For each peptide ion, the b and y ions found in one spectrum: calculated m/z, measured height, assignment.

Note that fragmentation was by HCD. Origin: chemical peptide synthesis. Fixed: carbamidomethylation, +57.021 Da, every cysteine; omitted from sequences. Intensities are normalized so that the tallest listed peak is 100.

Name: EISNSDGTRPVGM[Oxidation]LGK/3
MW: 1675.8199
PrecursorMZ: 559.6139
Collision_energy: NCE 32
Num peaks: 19
147.113 29 y1+
159.113 3 y3++
204.134 31 y2+
243.134 20 b2+
317.218 14 y3+
330.166 3 b3+
359.202 5 y7++
437.252 3 y8++
487.776 3 y9++
516.287 84 y10++
521.275 9 y5+
573.800 50 y11++
617.316 97 y12++
674.338 30 y13++
717.396 14 y7+
717.854 100 y14++
774.396 6 y15++
873.497 3 y8+
1233.626 4 y12+

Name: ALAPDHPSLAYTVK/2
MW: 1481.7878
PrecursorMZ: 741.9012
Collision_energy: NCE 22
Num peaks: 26
147.113 4 y1+
185.128 6 b2+
246.181 3 y2+
256.166 6 b3+
347.229 2 y3+
468.245 1 b5+
508.282 5 y9++
510.292 1 y4+
565.796 1 y10++
568.790 1 b11++
581.329 1 y5+
605.304 17 b6+
614.322 100 y11++
619.314 2 b12++
649.841 41 y12++
706.383 3 y13++
781.445 1 y7+
878.498 18 y8+
973.510 2 b10+
1015.557 4 y9+
1130.584 2 y10+
1136.573 2 b11+
1227.637 12 y11+
1237.621 3 b12+
1298.674 3 y12+
1336.690 4 b13+

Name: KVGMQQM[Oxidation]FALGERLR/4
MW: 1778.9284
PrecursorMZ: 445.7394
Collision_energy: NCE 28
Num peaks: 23
175.119 9 y1+
228.171 3 b2+
272.649 4 b5++
285.192 2 b3+
288.203 3 y2+
315.688 6 y5++
321.191 3 y8+++
336.679 4 b6++
372.230 19 y6++
407.748 49 y7++
410.196 3 b7++
412.889 2 y10+++
416.233 11 b4+
455.575 2 y11+++
481.283 100 y8++
544.291 14 b5+
551.285 3 y14+++
554.800 38 y9++
618.830 15 y10++
630.368 3 y5+
672.350 10 b6+
682.859 4 y11++
776.890 2 y13++

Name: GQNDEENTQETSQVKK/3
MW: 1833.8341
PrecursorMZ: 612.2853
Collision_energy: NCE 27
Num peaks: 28
147.113 3 y1+
186.087 30 b2+
275.208 3 y2+
295.187 1 y5++
300.130 2 b3+
345.711 2 y6++
374.276 1 y3+
410.232 1 y7++
415.157 1 b4+
474.261 1 y8++
502.335 1 y4+
524.785 3 y9++
544.200 1 b5+
581.807 7 y10++
589.367 3 y5+
646.328 12 y11++
673.242 1 b6+
690.414 6 y6+
710.849 14 y12++
768.363 22 y13++
787.285 1 b7+
819.457 7 y7+
825.384 100 y14++
888.333 1 b8+
947.516 3 y8+
1048.563 2 y9+
1162.606 1 y10+
1291.649 1 y11+

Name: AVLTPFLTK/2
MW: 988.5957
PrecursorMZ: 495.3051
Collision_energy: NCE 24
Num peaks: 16
147.113 1 y1+
171.113 47 b2+
248.160 2 y2+
284.197 9 b3+
303.186 6 y5++
353.710 1 y6++
361.245 1 y3+
385.245 6 b4+
410.252 3 y7++
459.787 1 y8++
508.313 1 y4+
605.366 44 y5+
629.366 1 b6+
706.413 38 y6+
819.497 100 y7+
918.566 1 y8+

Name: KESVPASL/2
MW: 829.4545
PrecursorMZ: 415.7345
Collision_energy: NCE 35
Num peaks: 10
132.102 100 y1+
219.134 80 y2+
258.145 25 b2+
271.153 4 b5++
290.171 3 y3+
345.177 8 b3+
387.224 15 y4+
444.245 79 b4+
612.335 34 b6+
699.367 10 b7+

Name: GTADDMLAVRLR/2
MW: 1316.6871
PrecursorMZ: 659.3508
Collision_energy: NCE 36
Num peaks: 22
159.076 13 b2+
175.119 31 y1+
288.203 9 y2+
345.140 4 b4+
364.250 7 y6++
429.771 100 y7++
444.304 4 y3+
460.167 5 b5+
487.284 60 y8++
543.373 4 y4+
544.798 7 y9++
580.316 11 y10++
591.208 3 b6+
614.410 14 y5+
630.840 2 y11++
727.494 9 y6+
858.534 6 y7+
973.561 4 y8+
1030.499 10 b10+
1088.588 5 y9+
1143.583 6 b11+
1159.625 2 y10+

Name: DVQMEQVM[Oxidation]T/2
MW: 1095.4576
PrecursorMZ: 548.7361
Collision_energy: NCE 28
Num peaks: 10
120.066 100 y1+
215.103 94 b2+
267.101 57 y2+
343.161 58 b3+
366.169 23 y3+
474.202 14 b4+
494.228 8 y4+
603.244 15 b5+
731.303 13 b6+
830.371 25 b7+

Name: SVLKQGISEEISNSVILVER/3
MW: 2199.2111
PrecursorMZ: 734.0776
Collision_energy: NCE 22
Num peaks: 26
175.119 7 y1+
187.108 5 b2+
300.192 6 b3+
304.162 18 y2+
403.230 27 y3+
471.766 7 b9++
508.790 6 y9++
516.314 41 y4+
536.288 59 b10++
556.345 7 b5+
565.332 6 y10++
592.830 31 b11++
629.398 100 y5+
636.346 26 b12++
693.367 19 b13++
736.883 49 b14++
786.417 15 b15++
815.499 33 y7+
842.959 20 b16++
899.501 10 b17++
929.541 39 y8+
942.525 11 b9+
951.021 12 y17++
1016.573 66 y9+
1071.568 39 b10+
1184.652 15 b11+

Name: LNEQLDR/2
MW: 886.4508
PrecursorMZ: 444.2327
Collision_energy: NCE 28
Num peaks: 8
175.119 71 y1+
228.134 41 b2+
290.146 21 y2+
387.691 19 y6++
403.230 30 y3+
531.289 39 y4+
660.331 100 y5+
774.374 78 y6+

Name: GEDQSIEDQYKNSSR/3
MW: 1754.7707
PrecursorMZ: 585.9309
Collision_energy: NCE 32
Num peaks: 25
175.119 4 y1+
187.071 51 b2+
262.151 3 y2+
296.164 3 y5++
302.098 15 b3+
349.183 9 y3+
377.696 4 y6++
430.157 2 b4+
441.725 9 y7++
463.226 25 y4+
499.239 28 y8++
517.189 2 b5+
563.760 66 y9++
591.321 19 y5+
620.302 47 y10++
630.273 1 b6+
663.818 100 y11++
727.847 10 y12++
754.384 16 y6+
785.361 36 y13++
882.443 9 y7+
997.470 12 y8+
1126.512 19 y9+
1239.596 3 y10+
1326.628 4 y11+

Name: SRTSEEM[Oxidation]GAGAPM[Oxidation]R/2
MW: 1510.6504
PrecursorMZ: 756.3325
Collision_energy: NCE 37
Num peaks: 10
175.119 100 y1+
244.140 45 b2+
345.188 10 b3+
419.207 16 y3+
547.266 14 y5+
561.263 41 b5+
675.324 38 y7+
690.305 76 b6+
1022.421 15 b10+
1093.458 59 b11+

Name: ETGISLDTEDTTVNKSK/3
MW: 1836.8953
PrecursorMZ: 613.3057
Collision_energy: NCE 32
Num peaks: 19
147.113 15 y1+
231.098 12 b2+
234.145 22 y2+
288.119 8 b3+
362.240 7 y3+
389.227 4 y7++
476.283 20 y4+
561.786 21 y10++
575.351 11 y5+
619.299 34 y11++
675.841 27 y12++
719.357 100 y13++
775.899 7 y14++
777.446 20 y7+
804.410 13 y15++
892.473 27 y8+
1021.516 15 y9+
1122.564 13 y10+
1237.591 26 y11+

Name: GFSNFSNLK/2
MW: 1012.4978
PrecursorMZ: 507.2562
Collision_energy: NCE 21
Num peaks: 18
147.113 7 y1+
205.097 40 b2+
260.197 4 y2+
292.129 11 b3+
304.674 1 y5++
361.695 1 y6++
374.240 5 y3+
405.211 16 y7++
406.172 3 b4+
461.272 24 y4+
478.745 7 y8++
553.241 4 b5+
608.340 24 y5+
640.273 1 b6+
722.383 22 y6+
754.315 1 b7+
809.415 100 y7+
867.400 1 b8+